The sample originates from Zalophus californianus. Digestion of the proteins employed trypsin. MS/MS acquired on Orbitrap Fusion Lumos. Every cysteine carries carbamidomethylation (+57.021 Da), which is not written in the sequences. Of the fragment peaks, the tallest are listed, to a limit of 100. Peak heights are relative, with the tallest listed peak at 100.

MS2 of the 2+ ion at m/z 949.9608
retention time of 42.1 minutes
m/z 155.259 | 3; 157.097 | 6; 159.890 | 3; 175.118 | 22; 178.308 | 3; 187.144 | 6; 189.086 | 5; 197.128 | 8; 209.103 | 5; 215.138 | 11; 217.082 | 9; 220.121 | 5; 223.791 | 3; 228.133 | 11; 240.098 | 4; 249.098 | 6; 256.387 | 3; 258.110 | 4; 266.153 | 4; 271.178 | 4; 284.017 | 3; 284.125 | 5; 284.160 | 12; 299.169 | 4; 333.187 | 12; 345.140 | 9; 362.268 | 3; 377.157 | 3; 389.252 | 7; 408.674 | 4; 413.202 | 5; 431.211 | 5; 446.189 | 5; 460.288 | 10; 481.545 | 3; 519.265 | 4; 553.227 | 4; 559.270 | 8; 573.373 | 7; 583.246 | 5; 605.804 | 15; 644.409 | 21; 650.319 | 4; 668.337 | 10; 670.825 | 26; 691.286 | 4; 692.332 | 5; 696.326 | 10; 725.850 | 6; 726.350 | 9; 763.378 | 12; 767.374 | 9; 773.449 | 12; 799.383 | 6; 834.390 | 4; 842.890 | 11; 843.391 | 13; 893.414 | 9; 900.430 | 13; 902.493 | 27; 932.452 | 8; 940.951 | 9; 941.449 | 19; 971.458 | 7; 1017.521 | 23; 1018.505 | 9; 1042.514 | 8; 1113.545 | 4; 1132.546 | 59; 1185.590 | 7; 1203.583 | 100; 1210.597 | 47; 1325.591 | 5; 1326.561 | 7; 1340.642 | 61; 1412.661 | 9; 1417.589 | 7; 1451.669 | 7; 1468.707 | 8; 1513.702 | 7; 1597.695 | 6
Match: LTSEQHADDEEALATIR (prob. 99%)
Calculated mass: 1897.9017 Da | Precursor error: +2.8 ppm | Bond coverage: 15 of 16 | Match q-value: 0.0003 | Order taken from the database: T15-I16
Marked peaks: 175.118 [y1] | 187.144 [a2] | 189.086 [TS internal] | 197.128 [b2-H2O] | 209.103 [HA internal] | 215.138 [b2] | 217.082 [SE internal] | 240.098 [EQ-H2O internal] | 258.110 [EQ internal] | 271.178 [y2-NH3] | 284.160 [b3-H2O] | 345.140 [SEQ internal] | 389.252 [y3] | 413.202 [b4-H2O] | 431.211 [b4] | 446.189 [TSEQ internal] | 460.288 [y4] | 559.270 [b5] | 573.373 [y5] | 644.409 [y6] | 668.337 [a6] | 670.825 [y12 2+] | 696.326 [b6] | 725.850 [y13-H2O 2+] | 726.350 [y13-H2O 2+ iso1] | 767.374 [b7] | 773.449 [y7] | 799.383 [y14 2+] | 842.890 [y15 2+] | 843.391 [y15 2+ iso1] | 893.414 [y16 2+] | 902.493 [y8] | 940.951 [p-H2O 2+] | 941.449 [p-NH3 2+] | 1017.521 [y9] | 1132.546 [y10] | 1203.583 [y11] | 1340.642 [y12] | 1451.669 [y13-NH3] | 1468.707 [y13]